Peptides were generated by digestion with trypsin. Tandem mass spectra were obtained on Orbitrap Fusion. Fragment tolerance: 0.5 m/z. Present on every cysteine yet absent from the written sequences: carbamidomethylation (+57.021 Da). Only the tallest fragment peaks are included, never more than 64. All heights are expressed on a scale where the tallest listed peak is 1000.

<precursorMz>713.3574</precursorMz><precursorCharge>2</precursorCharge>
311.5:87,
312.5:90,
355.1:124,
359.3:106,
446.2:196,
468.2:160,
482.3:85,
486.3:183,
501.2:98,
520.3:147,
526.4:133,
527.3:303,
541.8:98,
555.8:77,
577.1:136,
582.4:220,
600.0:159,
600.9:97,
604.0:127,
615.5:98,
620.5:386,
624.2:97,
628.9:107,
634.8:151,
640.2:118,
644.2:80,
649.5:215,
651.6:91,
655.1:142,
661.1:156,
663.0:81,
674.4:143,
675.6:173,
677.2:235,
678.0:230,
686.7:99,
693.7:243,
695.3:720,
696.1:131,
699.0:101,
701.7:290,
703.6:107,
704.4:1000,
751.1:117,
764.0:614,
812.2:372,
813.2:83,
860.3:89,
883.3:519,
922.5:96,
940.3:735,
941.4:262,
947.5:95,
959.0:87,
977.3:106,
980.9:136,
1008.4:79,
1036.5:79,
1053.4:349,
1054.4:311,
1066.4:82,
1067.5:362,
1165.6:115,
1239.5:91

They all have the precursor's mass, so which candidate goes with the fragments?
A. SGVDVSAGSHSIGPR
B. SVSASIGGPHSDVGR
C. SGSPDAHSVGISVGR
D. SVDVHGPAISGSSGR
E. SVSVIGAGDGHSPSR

Answer: E

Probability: 99%
Marked peaks: {"355.1": "b4-H2O+", "359.3": "y3+", "446.2": "y4+", "468.2": "b5-H2O+", "486.3": "b5+", "527.3": "y11++", "620.5": "y13++", "640.2": "y6+", "704.4": "parent-H2O++", "812.2": "y8+", "813.2": "y8+ isotope", "883.3": "y9+", "940.3": "y10+", "941.4": "y10+ isotope", "1036.5": "y11-NH3+", "1053.4": "y11+", "1067.5": "b12+", "1239.5": "y13+"}